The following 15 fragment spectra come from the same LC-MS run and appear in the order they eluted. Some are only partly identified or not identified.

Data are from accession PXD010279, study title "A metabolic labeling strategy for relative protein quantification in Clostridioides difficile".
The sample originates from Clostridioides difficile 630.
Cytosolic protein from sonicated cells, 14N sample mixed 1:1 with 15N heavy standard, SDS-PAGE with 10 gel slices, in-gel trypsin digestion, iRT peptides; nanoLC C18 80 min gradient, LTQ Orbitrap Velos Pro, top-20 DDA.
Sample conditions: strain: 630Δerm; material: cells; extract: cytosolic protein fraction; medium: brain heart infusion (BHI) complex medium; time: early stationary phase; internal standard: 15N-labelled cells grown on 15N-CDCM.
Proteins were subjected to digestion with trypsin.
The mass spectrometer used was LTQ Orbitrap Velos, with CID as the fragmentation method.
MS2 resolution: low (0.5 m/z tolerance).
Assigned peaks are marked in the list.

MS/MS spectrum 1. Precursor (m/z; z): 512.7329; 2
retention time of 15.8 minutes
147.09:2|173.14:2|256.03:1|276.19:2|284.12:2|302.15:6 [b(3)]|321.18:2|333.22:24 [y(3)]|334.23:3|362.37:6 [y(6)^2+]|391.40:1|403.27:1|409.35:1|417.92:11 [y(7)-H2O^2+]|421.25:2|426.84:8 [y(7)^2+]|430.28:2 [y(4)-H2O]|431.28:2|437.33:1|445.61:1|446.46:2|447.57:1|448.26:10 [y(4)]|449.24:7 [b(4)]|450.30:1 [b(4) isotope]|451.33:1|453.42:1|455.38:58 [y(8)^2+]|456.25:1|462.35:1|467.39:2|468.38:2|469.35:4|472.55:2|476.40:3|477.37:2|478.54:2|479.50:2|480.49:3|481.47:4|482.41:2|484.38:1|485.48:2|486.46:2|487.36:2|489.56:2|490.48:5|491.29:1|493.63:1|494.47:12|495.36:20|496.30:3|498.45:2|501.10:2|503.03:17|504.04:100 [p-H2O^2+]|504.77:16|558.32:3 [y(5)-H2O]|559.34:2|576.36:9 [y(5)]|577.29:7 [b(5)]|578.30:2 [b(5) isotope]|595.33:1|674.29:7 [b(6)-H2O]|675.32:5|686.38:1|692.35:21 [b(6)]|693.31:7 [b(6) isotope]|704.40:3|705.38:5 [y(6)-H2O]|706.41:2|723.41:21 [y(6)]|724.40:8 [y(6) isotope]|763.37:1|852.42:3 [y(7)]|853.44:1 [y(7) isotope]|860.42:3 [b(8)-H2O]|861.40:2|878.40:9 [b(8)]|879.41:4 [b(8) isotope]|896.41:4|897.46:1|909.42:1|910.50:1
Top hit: N(+0.98)GEFKDGEK
ID confidence: firm
Mass error: +0.3 ppm
From protein: Glutamine--tRNA ligase (glnS, Q188C8)

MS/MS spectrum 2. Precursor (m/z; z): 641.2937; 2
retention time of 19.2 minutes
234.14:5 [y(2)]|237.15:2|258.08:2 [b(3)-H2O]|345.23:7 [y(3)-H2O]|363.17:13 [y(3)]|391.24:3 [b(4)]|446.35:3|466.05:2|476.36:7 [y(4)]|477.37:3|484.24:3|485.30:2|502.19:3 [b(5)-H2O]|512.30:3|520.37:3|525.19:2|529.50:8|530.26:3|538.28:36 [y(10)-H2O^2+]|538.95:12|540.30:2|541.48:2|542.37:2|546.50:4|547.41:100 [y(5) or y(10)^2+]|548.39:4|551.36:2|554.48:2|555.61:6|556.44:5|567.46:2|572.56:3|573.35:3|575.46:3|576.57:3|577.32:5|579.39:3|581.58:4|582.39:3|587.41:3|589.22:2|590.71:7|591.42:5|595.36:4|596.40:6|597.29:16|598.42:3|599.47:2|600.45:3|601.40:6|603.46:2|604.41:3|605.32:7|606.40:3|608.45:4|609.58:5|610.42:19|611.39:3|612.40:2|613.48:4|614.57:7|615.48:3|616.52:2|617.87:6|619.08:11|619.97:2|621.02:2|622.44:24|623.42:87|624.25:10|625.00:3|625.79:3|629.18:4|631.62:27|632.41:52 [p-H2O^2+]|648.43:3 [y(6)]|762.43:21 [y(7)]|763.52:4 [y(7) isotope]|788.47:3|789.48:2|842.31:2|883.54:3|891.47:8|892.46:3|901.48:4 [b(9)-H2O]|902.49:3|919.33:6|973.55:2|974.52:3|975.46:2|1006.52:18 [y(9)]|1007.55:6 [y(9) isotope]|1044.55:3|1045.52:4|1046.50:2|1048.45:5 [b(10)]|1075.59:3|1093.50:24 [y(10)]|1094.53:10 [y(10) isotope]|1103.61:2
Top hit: TSSN(+0.98)ENTAIESK
ID confidence: firm
Mass error: -0.3 ppm
From protein: Protein translocase subunit SecA 2 (secA2, Q183M9)

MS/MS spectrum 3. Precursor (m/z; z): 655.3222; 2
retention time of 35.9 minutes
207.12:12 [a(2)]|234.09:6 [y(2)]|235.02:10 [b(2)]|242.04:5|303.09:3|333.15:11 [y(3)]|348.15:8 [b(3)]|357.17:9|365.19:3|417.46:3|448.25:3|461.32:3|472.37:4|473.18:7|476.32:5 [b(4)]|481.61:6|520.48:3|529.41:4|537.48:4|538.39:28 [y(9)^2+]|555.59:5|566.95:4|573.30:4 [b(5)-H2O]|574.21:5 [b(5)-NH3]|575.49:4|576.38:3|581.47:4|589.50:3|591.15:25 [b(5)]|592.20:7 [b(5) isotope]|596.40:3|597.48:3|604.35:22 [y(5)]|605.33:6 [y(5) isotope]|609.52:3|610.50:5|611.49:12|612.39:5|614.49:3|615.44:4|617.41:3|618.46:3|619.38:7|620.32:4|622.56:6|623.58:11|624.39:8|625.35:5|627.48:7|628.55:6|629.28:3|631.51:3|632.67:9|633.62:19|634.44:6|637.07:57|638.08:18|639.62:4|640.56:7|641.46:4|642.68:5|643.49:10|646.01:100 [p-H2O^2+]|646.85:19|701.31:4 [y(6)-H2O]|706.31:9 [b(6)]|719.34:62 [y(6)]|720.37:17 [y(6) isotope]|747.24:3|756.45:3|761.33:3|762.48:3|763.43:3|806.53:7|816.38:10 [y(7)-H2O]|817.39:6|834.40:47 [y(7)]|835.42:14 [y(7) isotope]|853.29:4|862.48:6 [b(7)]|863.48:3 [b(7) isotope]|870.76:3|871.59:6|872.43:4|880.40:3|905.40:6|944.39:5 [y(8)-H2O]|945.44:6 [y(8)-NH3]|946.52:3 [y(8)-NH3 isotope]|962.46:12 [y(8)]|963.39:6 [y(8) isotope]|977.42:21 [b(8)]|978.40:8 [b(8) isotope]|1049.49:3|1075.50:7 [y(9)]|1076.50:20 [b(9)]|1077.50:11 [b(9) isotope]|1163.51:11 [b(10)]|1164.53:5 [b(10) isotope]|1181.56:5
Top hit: SFLQN(+0.98)DRDVSK
ID confidence: firm
Mass error: -0.9 ppm
From protein: Heat shock protein 90 (Heat shock protein HtpG)(High temperature protein G) (htpG, Q18D10)

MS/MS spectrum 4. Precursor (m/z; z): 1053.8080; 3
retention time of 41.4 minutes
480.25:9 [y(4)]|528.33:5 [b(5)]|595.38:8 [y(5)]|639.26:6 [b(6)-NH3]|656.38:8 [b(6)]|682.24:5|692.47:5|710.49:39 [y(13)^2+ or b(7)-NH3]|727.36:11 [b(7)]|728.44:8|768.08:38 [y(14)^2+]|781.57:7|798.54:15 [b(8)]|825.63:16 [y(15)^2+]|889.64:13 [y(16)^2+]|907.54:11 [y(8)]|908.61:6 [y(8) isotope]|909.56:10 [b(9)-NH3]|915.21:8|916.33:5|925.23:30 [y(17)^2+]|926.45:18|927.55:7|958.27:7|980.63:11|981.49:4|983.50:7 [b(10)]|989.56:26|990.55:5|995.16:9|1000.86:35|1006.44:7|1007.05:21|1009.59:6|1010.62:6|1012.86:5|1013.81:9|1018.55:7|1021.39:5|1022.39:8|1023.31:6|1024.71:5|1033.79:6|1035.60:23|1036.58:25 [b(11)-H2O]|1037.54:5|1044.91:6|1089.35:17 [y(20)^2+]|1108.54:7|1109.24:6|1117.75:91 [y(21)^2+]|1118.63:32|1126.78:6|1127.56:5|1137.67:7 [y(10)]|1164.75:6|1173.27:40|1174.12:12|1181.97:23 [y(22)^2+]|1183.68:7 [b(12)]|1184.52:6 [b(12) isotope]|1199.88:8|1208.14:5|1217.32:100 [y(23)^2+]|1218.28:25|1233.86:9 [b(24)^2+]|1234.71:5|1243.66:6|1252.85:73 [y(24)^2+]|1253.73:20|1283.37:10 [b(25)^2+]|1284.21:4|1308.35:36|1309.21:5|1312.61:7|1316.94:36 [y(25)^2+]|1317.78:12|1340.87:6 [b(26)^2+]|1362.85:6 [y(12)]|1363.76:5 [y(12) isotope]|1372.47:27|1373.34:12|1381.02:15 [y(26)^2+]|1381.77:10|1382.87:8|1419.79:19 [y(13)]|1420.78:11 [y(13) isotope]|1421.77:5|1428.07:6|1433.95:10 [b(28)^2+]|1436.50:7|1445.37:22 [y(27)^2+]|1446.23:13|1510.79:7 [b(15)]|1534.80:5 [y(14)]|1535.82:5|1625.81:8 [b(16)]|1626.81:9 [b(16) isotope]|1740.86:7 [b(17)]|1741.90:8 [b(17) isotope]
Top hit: AAQEQQAAQGAEQAQDN(+0.98)GPKDDNVVDADFK
ID confidence: good
Mass error: -0.1 ppm
From protein: Chaperone protein DnaK (dnaK, Q182E8)

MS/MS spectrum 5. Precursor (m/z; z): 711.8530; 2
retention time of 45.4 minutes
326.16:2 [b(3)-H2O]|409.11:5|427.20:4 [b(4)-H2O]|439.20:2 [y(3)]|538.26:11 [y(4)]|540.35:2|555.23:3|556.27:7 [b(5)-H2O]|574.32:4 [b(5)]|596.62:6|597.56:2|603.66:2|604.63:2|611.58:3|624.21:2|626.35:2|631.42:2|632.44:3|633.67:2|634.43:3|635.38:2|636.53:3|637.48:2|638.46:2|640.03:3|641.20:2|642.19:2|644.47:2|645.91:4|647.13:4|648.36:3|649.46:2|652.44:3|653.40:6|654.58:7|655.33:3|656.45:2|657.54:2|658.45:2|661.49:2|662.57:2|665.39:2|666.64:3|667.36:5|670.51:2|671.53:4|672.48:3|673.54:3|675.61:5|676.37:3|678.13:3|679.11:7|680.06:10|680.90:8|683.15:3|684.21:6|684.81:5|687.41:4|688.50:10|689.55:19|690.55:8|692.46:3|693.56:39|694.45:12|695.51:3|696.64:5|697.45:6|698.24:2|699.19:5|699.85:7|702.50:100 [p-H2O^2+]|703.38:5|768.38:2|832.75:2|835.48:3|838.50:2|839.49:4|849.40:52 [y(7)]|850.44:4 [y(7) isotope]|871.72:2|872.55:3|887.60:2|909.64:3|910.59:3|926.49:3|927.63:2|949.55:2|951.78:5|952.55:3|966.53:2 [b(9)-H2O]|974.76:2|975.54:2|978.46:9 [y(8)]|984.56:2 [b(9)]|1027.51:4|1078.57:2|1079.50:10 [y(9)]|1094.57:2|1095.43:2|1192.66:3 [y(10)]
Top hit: ETITQ(+0.98)PVDVEYK
ID confidence: firm
Mass error: -0.8 ppm
From protein: Elongation factor G (fusA, Q18CF4)

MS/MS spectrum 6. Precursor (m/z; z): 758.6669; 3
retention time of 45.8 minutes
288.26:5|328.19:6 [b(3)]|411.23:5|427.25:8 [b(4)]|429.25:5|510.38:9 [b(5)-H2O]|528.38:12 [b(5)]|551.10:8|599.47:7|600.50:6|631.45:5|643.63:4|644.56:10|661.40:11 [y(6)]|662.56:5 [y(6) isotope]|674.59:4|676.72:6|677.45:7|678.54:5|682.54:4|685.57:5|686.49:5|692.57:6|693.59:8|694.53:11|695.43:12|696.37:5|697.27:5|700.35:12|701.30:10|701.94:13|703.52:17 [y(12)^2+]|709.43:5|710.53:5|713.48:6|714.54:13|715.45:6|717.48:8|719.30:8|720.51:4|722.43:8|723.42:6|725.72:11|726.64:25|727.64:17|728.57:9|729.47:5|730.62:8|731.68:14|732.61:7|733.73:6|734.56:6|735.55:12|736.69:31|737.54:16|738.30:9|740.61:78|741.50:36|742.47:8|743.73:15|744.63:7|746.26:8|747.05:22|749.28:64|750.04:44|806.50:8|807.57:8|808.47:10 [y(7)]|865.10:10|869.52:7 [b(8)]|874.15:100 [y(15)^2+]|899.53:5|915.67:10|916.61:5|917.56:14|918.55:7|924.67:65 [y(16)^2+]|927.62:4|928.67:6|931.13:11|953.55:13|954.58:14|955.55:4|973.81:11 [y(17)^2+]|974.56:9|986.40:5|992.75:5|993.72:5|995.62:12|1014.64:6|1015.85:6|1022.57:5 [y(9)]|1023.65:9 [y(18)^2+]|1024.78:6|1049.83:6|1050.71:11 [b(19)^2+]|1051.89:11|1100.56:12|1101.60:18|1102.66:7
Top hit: VEVVTPEDYM(+31.99)GDVM(+15.99)GDLNSR
ID confidence: tentative

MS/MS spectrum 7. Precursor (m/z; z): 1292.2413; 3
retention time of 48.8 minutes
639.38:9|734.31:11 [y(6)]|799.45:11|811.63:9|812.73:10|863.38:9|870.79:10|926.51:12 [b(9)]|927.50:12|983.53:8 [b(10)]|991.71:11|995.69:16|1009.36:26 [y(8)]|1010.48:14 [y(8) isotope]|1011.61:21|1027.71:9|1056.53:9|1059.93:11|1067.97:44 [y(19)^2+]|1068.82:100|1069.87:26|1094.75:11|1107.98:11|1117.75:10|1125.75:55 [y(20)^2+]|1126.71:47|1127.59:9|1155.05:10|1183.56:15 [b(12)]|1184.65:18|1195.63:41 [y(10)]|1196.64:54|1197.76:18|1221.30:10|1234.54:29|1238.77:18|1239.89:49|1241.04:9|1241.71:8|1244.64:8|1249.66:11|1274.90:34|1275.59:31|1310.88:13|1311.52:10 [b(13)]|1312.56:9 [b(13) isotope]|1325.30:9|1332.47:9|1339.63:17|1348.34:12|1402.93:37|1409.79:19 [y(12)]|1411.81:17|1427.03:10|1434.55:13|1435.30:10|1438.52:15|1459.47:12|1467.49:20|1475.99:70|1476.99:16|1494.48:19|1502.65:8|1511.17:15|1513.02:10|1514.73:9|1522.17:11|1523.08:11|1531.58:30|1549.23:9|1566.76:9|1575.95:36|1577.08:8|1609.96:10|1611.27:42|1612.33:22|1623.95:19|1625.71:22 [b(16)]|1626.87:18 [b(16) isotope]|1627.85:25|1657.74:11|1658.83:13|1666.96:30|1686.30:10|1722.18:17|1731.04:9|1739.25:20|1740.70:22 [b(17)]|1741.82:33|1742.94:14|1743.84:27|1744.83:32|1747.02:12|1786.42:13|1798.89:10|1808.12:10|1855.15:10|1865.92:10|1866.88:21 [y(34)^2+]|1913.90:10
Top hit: AAQEQQAAQGAEQAQDN(+0.98)GPKDDNVVDADFKEVDEDK
ID confidence: good
Close rivals: AAQEQQAAQGAEQAQDNGPKDDN(+0.98)VVDADFKEVDEDK (speculative)
Mass error: -0.7 ppm
From protein: Chaperone protein DnaK (dnaK, Q182E8)

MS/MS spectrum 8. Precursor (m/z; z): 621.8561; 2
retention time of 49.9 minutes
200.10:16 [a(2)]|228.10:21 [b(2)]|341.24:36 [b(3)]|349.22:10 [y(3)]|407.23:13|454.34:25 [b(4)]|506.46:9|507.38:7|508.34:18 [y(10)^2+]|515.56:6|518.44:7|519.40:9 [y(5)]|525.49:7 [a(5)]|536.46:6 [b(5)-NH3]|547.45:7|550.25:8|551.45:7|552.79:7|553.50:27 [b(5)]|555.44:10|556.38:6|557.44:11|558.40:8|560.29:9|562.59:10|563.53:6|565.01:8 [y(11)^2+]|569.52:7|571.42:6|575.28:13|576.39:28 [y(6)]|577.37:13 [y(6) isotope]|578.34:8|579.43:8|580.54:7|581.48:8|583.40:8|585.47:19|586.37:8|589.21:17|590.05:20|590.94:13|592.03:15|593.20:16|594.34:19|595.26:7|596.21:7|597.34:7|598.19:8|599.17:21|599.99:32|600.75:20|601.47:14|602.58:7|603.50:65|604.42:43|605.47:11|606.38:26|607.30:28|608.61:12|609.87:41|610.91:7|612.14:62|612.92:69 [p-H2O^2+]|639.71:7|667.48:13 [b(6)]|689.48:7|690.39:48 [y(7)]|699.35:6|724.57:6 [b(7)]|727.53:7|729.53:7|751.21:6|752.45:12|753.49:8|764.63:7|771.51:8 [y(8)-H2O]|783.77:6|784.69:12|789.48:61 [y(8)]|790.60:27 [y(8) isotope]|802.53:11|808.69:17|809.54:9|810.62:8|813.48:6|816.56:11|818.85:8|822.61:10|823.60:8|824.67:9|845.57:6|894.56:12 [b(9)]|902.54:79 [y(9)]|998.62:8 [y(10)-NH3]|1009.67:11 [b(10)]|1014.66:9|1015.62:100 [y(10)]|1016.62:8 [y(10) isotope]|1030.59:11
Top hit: NIILVNGGLN(+0.98)SK
ID confidence: good
Mass error: -0.2 ppm
From protein: Aldehyde-alcohol dehydrogenase (adhE1, Q184F6)

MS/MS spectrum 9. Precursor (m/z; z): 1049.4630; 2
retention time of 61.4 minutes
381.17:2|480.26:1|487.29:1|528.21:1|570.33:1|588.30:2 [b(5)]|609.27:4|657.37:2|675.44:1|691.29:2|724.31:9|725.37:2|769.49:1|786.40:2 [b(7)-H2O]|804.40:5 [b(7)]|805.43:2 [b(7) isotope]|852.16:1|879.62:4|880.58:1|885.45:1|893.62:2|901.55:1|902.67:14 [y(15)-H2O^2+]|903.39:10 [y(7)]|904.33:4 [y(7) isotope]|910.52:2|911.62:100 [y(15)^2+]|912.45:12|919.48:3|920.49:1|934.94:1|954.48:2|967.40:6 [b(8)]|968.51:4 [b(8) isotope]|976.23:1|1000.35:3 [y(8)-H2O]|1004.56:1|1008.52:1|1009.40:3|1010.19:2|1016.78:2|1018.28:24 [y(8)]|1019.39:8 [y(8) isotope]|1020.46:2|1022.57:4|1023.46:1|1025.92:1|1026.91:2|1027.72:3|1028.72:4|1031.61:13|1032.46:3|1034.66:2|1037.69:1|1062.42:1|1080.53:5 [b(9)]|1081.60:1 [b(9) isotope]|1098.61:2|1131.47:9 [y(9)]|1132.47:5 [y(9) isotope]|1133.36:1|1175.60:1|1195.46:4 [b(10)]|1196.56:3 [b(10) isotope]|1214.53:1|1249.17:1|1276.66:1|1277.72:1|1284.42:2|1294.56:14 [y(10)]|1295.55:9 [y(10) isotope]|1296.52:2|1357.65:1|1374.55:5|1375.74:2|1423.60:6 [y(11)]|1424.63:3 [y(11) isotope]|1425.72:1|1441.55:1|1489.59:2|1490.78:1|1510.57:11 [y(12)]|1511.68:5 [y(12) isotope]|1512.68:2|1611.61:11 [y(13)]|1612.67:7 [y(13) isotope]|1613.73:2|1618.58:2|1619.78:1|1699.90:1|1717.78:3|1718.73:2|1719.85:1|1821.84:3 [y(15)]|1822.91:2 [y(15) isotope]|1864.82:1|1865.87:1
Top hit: FEPITSEYLDYDEVM(+31.99)SK
ID confidence: fair

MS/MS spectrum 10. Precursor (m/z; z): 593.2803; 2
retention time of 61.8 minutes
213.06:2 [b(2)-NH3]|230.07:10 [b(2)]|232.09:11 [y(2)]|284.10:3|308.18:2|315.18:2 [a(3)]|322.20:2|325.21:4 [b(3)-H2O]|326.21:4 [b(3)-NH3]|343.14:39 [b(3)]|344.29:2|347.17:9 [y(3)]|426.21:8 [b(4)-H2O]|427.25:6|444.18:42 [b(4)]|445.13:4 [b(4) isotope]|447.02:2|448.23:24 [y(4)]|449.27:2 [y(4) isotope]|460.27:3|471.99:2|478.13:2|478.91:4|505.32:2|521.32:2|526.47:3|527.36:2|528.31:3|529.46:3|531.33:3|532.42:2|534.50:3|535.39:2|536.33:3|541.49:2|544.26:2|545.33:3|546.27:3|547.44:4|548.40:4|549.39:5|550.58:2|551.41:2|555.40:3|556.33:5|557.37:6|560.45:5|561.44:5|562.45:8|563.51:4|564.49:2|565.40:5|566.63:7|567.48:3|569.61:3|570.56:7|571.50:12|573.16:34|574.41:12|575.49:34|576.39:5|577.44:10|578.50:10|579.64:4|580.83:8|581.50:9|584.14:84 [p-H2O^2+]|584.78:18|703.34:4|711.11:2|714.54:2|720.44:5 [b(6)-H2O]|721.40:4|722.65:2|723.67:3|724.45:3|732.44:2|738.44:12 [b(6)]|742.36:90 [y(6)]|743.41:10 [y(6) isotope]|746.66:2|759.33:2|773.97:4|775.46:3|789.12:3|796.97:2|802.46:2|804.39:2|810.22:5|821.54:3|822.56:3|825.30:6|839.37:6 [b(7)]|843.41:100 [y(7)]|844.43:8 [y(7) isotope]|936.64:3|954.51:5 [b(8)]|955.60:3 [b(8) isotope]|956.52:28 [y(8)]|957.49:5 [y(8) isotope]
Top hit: NDLTFFTN(+0.98)GR
ID confidence: firm
Mass error: -0.1 ppm
From protein: Tetracycline resistance protein Tn5397 (tetM, Q188V1)

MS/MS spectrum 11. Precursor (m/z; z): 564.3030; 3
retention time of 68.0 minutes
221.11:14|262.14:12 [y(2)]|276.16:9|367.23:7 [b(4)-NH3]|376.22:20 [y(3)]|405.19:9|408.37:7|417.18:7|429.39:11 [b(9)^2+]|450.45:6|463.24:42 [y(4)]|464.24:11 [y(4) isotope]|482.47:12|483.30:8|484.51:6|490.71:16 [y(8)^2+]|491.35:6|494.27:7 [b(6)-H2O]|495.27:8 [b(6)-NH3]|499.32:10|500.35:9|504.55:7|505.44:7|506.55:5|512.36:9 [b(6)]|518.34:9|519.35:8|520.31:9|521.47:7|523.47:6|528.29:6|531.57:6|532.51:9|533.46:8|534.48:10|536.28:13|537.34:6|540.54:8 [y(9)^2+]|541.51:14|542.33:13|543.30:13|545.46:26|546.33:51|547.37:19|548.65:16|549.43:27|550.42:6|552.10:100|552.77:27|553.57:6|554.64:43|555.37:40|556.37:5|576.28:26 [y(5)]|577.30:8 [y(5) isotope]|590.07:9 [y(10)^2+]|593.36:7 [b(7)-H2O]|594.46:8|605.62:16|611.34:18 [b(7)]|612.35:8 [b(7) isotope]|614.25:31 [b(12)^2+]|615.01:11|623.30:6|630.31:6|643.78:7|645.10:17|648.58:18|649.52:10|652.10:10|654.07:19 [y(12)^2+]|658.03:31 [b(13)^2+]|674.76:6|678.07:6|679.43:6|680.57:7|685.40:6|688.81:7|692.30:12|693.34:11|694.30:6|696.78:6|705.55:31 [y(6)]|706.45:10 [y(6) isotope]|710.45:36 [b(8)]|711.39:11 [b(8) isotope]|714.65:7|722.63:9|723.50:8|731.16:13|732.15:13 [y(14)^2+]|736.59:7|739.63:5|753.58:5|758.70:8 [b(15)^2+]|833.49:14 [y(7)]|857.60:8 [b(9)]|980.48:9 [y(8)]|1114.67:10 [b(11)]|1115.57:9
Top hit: QVGVGAVVFQELSNSR at M+1
ID confidence: firm
From protein: Arginine--tRNA ligase (argS, Q189Q7)

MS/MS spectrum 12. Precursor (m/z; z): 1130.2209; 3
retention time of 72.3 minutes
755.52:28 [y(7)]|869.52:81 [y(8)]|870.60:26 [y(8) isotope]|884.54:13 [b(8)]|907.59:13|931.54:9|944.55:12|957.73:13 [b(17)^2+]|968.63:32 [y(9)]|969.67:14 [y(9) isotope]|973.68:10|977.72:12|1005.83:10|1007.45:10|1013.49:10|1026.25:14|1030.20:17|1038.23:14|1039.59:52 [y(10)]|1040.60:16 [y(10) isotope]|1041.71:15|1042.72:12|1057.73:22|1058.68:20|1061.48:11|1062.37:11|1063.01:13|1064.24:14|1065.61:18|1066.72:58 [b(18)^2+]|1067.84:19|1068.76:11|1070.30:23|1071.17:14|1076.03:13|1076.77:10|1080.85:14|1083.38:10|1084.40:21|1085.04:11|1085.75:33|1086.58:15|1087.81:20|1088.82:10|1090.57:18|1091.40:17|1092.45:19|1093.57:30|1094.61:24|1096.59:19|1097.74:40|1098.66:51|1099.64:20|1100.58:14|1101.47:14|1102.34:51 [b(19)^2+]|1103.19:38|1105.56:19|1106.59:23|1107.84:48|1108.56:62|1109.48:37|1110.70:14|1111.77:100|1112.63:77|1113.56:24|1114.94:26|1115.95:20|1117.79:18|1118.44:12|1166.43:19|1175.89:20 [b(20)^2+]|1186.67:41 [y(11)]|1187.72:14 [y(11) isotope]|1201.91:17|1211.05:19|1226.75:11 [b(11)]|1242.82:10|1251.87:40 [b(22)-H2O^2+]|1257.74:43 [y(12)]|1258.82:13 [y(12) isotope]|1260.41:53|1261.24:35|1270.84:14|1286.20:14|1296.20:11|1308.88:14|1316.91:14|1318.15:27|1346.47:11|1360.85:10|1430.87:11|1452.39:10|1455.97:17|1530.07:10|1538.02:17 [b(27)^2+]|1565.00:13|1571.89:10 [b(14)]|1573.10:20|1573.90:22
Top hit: ALVM(+15.99)KPIDTQLDTELDNW(+31.99)AFAVNPDEVAPK
ID confidence: speculative

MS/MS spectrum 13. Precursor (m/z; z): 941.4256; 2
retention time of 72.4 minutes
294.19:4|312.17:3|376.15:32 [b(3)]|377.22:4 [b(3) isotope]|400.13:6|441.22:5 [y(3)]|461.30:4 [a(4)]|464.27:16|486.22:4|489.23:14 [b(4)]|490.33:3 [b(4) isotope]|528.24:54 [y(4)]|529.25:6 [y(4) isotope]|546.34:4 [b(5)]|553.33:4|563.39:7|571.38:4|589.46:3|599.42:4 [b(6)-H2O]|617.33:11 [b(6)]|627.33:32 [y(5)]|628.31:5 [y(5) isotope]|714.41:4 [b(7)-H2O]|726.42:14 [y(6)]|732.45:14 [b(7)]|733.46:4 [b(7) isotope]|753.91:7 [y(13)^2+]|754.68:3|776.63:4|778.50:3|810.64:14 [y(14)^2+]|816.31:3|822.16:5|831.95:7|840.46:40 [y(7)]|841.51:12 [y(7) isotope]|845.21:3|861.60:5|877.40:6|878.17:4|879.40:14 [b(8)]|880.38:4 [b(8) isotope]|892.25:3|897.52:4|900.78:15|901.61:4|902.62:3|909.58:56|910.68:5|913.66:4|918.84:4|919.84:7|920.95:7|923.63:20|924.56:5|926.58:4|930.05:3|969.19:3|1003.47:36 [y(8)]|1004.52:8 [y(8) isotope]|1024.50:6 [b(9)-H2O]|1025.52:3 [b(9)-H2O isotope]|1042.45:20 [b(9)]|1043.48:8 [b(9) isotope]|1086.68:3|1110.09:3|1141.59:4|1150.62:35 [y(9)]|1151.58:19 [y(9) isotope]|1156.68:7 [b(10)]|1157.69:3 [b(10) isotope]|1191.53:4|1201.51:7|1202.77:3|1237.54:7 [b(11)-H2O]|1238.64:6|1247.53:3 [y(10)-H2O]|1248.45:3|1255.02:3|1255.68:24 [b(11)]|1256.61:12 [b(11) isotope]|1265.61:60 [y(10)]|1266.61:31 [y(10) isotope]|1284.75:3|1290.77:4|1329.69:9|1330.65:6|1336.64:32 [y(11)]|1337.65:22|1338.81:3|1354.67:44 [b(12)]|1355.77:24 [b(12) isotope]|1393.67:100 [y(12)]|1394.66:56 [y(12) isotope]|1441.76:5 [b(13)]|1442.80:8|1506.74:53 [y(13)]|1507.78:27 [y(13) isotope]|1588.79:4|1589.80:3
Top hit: M(+15.99)DILGADFYNVVSM(+31.99)MK
ID confidence: tentative
Close rivals: M(+15.99)DILGADFYNVVSMM(+31.99)K (tentative)
From protein: Elongation factor G (fusA, Q18CF4)

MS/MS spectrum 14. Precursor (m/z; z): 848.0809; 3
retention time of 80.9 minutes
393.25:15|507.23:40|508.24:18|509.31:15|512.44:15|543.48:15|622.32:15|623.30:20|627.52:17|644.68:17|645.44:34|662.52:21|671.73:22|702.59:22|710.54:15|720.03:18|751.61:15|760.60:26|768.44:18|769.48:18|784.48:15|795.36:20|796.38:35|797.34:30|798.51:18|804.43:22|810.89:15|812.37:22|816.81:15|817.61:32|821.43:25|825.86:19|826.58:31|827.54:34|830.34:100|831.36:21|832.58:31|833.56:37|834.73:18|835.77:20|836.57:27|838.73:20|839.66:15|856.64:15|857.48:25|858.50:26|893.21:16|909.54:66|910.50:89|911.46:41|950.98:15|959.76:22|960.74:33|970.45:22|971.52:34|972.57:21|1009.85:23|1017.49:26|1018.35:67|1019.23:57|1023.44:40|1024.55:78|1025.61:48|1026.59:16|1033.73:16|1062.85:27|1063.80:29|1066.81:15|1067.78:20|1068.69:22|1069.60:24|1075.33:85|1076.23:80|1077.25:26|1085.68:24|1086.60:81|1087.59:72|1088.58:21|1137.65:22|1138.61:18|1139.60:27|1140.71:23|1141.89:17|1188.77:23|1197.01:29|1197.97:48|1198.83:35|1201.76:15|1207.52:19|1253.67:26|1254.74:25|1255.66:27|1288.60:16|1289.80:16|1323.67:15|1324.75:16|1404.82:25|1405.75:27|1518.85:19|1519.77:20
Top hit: no peptide assigned

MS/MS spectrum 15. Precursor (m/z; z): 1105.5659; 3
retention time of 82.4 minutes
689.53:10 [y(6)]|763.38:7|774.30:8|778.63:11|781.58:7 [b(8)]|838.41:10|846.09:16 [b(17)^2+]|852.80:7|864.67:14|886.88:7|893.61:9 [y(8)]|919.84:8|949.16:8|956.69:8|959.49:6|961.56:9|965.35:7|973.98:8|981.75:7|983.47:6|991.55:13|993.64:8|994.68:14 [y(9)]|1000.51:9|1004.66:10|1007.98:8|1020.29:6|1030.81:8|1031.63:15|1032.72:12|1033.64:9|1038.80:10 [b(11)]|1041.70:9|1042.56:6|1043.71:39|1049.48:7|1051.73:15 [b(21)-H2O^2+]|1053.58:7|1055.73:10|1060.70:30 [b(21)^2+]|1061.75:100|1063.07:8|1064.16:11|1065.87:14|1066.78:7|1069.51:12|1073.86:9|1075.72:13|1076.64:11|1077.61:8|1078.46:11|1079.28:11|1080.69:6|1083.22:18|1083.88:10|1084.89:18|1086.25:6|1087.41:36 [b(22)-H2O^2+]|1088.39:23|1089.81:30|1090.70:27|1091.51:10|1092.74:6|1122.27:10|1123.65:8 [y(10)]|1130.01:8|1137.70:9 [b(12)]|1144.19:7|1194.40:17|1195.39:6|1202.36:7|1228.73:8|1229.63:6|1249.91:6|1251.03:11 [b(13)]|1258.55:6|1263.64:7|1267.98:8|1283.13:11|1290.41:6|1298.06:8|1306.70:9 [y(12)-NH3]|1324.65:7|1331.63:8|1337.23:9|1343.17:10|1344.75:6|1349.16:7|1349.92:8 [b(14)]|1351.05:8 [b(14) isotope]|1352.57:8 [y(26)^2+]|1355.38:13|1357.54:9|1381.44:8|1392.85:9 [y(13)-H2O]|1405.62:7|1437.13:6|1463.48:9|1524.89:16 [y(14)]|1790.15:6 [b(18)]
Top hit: QIAINAGLEGAVIVQNVVNSEAETGFDALNEK at M+1
ID confidence: speculative
Close rivals: QIAINAGLEGAVIVQN(+0.98)VVNSEAETGFDALNEK (speculative); QIAINAGLEGAVIVQNVVN(+0.98)SEAETGFDALNEK (speculative); QIAINAGLEGAVIVQ(+0.98)NVVNSEAETGFDALNEK (speculative)
From protein: Chaperonin GroEL (groEL, Q18CT5)